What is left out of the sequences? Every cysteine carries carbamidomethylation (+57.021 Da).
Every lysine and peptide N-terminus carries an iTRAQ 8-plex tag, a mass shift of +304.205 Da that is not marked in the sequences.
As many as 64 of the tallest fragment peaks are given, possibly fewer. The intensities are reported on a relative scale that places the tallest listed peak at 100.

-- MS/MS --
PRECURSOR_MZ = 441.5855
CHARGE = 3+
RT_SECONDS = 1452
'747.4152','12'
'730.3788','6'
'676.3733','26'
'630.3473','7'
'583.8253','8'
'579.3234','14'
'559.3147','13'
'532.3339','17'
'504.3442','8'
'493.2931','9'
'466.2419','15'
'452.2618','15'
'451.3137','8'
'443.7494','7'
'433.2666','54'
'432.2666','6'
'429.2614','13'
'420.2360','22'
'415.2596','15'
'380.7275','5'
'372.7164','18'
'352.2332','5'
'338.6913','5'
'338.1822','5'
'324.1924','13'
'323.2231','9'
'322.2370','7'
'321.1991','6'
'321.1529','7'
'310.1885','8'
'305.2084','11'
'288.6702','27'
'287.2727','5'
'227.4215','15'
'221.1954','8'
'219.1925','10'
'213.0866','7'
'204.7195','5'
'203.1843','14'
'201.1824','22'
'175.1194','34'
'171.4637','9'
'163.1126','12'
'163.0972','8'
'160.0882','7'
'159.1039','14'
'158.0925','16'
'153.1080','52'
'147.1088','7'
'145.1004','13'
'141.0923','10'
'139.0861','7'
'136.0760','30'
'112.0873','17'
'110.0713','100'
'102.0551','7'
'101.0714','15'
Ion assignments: 175.1194 (y(1)), 136.0760 (Y immonium), 288.6702 (b(2)^2), 676.3733 (y(5)), 420.2360 (b(1)), 372.7164 (b(4)^2), 112.0873 (R-NH3 immonium), 158.0925 (y(1)-NH3), 452.2618 (y(7)^2), 466.2419 (y(3)), 101.0714 (Q immonium), 579.3234 (y(4)), 429.2614 (b(5)^2), 559.3147 (b(2)-NH3), 324.1924 (b(3)^2), 747.4152 (y(6)), 493.2931 (b(6)^2), 630.3473 (b(3)-NH3), 321.1529 (y(2)-NH3), 443.7494 (y(7)-NH3^2), 730.3788 (y(6)-NH3), 338.1822 (y(2)), 338.6913 (y(5)^2)
Sequence: DRAPLQYR (99%)
Modifications: only the fixed ones | Chemical formula: C51[13C]7H95N18[15N]O16 | Mass error: -4.7 ppm | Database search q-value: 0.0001 | Stretches of unproven order: none

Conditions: Sample organism: Capra hircus. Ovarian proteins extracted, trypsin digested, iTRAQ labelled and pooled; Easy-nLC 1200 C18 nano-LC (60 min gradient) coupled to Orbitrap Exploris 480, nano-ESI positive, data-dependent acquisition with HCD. Recorded for this sample: strain: Anhui white goat; material: ovary; itraq mix: prepubertal and pubertal ovaries. Digested with trypsin.